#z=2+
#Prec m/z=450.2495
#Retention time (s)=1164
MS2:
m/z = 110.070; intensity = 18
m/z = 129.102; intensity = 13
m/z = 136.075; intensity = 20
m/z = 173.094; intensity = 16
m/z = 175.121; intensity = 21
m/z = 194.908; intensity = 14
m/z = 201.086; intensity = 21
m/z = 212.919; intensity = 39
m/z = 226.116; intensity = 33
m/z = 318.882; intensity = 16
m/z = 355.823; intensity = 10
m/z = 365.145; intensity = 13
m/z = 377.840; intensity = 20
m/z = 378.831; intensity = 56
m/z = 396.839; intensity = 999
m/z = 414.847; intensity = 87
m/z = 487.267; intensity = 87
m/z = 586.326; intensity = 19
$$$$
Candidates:
1. EALVPQSR | 90%
Modified residues: none; Calculated mass: 898.4872 Da; Mass error: -3.1 ppm; Explained intensity: 11%; Backbone bonds with an ion: 4 of 7; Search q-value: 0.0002; Protein match: Molecular chaperone (Cgl2378, Q8NN35)
Fragment annotation:
487.267 y(4)
175.121 y(1)
201.086 b(2)
586.326 y(5)
173.094 a(2)

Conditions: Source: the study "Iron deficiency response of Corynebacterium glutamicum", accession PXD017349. The specimen is from Corynebacterium glutamicum ATCC 13032. Conditions of this sample: strain: ATCC 13032; genotype: wild type; material: cells; medium: glucose minimal medium; time: late exponential phase; treatment: regular iron; dose: 36 µM iron. The proteins had been digested by trypsin. Acquired on TripleTOF 6600.